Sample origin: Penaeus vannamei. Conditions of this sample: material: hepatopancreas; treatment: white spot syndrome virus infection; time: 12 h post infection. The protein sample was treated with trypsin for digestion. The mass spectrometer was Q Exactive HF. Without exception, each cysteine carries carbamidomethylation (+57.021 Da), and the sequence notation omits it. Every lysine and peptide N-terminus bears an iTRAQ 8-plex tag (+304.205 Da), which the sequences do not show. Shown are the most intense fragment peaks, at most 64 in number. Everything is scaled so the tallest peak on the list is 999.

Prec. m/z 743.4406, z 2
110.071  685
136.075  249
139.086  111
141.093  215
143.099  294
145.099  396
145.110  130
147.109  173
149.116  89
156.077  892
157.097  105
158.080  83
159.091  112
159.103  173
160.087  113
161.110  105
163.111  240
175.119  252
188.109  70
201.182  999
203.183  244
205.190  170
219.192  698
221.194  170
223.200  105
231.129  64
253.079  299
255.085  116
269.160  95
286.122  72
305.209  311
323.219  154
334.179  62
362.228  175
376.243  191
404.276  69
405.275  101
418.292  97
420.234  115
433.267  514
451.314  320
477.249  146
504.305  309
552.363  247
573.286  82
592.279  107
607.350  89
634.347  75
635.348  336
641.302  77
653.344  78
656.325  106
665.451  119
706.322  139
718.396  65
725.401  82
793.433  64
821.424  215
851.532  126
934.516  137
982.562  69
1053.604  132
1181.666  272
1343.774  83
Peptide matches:
- QAMWITK (prob. 99%)
Modified residues: only the fixed ones
Formula: C54[13C]14H112N16[15N]2O16S
Monoisotopic mass: 1484.8635 Da
Precursor error: +2.1 ppm
Bond coverage: 6 of 6
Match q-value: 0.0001
Neutral mass: 1484.867 Da
Stretches of unproven order: none
Labelled peaks:
- imm(W), 159.091
- intact tag, 305.209
- a1+, 405.275
- b1+, 433.267
- y1+, 451.314
- b2+, 504.305
- y2+, 552.363
- a3+, 607.350
- b3+, 635.348
- y3+, 665.451
- a4+, 793.433
- b4+, 821.424
- y4+, 851.532
- b5+, 934.516
- y5+, 982.562
- y6+, 1053.604